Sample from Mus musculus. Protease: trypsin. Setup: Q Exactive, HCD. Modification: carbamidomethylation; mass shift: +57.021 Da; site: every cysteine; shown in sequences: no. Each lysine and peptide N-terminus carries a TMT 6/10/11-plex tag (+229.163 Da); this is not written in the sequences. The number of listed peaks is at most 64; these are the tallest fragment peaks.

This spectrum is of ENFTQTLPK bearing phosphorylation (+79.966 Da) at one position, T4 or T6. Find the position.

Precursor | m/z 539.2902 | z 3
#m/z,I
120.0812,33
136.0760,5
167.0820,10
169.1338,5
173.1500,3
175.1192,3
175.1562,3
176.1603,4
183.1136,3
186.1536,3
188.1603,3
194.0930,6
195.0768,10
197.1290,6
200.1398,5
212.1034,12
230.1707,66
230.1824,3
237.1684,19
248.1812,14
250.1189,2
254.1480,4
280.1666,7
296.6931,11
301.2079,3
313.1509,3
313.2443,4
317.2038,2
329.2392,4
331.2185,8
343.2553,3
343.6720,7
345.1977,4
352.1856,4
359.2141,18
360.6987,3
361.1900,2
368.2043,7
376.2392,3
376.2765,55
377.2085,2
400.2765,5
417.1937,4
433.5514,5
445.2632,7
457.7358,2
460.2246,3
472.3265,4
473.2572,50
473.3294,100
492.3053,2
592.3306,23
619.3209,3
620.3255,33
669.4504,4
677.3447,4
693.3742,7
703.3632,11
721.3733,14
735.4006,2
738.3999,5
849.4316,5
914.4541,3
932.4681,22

A modification at T6 accounts for b4 at 721.3733 and b5 at 849.4316, whereas one at T4 does not. Assigned site T6: ENFTQT(ph)LPK.

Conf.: confident
Fragment assignments:
immonium F	120.0812
intact tag	230.1707
y2^2+	237.1684
a1	331.2185
b1	359.2141
y1	376.2765
a2	445.2632
b2	473.2572
y2	473.3294
a3	592.3306
b3	620.3255
y4-98	669.4504
a4	693.3742
b4-18	703.3632
b4	721.3733
b5	849.4316
b6-98	932.4681